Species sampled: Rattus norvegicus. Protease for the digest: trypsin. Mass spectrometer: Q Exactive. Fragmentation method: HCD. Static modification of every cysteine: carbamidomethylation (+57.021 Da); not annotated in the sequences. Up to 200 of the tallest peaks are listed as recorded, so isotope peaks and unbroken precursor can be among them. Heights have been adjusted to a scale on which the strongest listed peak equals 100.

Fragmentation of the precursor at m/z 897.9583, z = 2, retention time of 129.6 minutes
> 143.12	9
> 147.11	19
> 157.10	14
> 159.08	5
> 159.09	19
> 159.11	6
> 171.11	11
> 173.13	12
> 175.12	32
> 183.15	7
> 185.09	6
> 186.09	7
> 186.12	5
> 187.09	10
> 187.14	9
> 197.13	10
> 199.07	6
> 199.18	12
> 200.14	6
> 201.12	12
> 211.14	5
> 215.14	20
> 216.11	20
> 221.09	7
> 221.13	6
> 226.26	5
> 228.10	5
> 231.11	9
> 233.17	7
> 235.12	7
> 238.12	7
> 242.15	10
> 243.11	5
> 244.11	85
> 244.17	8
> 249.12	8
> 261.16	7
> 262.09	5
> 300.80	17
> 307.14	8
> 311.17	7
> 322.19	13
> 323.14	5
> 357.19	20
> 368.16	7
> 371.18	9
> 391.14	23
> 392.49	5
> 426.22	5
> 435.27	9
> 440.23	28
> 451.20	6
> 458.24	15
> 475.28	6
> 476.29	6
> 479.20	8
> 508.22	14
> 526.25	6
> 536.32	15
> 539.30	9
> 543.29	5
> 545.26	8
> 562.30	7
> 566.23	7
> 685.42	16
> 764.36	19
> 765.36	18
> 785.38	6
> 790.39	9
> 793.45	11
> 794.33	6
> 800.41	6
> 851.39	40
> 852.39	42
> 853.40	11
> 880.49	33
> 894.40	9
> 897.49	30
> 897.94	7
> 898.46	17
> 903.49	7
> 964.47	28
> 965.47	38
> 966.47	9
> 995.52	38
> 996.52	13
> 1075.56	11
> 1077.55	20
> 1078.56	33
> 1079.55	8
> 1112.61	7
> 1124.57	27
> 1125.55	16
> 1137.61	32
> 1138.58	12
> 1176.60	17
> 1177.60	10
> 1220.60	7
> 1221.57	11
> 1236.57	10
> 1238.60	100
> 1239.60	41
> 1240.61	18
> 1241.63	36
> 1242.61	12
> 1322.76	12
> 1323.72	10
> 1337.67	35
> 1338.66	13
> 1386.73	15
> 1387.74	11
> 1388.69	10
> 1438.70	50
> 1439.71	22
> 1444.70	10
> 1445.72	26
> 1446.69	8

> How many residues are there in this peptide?
16 residues.

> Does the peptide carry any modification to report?
None.

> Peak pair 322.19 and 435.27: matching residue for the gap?
The gap amounts to 113.08; the matching residue is leucine or isoleucine (L/I) at residue mass 113.08.

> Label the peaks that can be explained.
175.12 -> y1+ +R, 322.19 -> y2+ +F, 435.27 -> y3+ +I, 536.32 -> y4+ +T, 793.45 -> y7+ +GSI, 880.49 -> y8+ +S, 995.52 -> y9+ +D, 1124.57 -> y10+ +E, 1238.60 -> y11+ +N, 1337.67 -> y12+ +V, 1438.70 -> y13+ +T, 244.11 -> b2+ +GW, 357.19 -> b3+ +I, 458.24 -> b4+ +T, 800.41 -> b7+ +VNE, 1220.60 -> y11-H2O+, 1221.57 -> y11-NH3+, 440.23 -> b4-H2O+, 539.30 -> b5-H2O+, 216.11 -> a2+, 159.09 -> imm W, 996.52 -> y9+ isotope, 1239.60 -> y11+ isotope, 1240.61 -> y11+ 2nd isotope, 1338.66 -> y12+ isotope, 1439.71 -> y13+ isotope

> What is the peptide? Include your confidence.
GWITVNEDSGSITIFR
How sure: confident, 99%
Lower-ranked matches: none close

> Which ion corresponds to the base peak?
Peak m/z 1238.60 -> y11+: the last 11 residues (NEDSGSITIFR), charge 1+.